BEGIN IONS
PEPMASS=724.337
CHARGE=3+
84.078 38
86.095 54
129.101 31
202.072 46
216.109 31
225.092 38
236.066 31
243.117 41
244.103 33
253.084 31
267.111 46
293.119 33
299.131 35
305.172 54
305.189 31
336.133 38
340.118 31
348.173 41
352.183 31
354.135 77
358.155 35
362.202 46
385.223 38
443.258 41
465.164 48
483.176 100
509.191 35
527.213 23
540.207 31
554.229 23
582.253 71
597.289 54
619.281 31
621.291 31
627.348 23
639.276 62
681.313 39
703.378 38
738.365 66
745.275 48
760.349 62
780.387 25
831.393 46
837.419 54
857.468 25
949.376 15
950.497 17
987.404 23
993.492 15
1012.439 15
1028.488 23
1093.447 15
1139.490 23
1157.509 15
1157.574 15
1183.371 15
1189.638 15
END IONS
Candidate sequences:
#1 TDHEVVGVIENM[Oxidation]AYYESAK (confidence 0.98)
Molecular formula: C94H143N23O34S
Calculated monoisotopic mass: 2169.9889 Da
Intensity explained: 33%
Bonds covered: 9 of 18
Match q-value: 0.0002
Protein: Iron-sulfur cluster carrier protein (salA, P50863)
Protein positions: 264-282
Species: Bacillus subtilis
Precursor neutral mass: 2169.989 Da
Fragment annotation:
- Imm-L/I, 86.095
- y1-H2O, 129.101
- b3-H2O, 336.133
- b3, 354.135
- b4, 483.176
- AYYE internal, 527.213
- b5, 582.253
- y5, 597.289
- b6, 681.313
- y6, 760.349
- y7, 831.393
- b8, 837.419
- b9, 950.497
- y10-CH4SO, 1157.509

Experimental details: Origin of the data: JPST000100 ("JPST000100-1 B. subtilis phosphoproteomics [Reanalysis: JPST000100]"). Organism of origin: Bacillus subtilis. Recorded for this sample: extract: phosphopeptide enrichment. Protease used: trypsin. Run on TripleTOF 5600.